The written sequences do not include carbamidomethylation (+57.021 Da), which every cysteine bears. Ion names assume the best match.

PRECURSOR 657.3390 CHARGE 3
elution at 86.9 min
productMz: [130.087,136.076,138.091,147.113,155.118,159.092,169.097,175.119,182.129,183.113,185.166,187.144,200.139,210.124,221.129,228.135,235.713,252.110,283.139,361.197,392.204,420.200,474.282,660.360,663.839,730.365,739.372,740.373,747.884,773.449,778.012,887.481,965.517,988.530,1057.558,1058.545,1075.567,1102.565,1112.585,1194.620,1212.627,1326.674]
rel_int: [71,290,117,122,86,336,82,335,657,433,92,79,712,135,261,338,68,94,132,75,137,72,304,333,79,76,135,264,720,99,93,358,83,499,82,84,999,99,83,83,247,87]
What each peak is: 175.119 [y(1)], 361.197 [y(2)], 474.282 [y(3)], 660.360 [y(4)], 773.449 [y(5)], 887.481 [y(6)], 988.530 [y(7)], 1075.567 [y(8)], 1212.627 [y(9)], 1326.674 [y(10)], 663.839 [y(10)++], 747.884 [y(12)++], 228.135 [b(2)], 1057.558 [y(8)-H2O], 1058.545 [y(8)-NH3], 1194.620 [y(9)-H2O], 739.372 [y(12)-NH3++], 210.124 [b(2)-H2O], 740.373 [b(7)-H2O], 200.139 [a(2)], 169.097 [int PA], 252.110 [int NH], 283.139 [int PAN], 420.200 [int PANH], 159.092 [imm W]
Proposed peptide: QVFTPANHSTNLWLWR
Confidence in the match: 99%
PTMs: none
Formula: C92H132N26O23
Mass error: -0.4 ppm
Explained intensity: 70%
Bond coverage: 12 of 15
Protein: Lipoxygenase (KK1_043046, A0A151R074)
Residues: 529-544
Precursor neutral mass: 1968.995 Da
Residues whose order the peaks leave open: Q1-V2, F3-T4, P5-A6

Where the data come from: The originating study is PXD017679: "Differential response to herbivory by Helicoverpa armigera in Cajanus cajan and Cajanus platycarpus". The sample originates from Cajanus cajan. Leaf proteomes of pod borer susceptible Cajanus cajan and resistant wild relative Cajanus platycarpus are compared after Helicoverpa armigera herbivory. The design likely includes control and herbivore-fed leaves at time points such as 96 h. Recorded for this sample: material: leaf. Cleavage enzyme: trypsin. Mass spectrometer used: Q Exactive HF.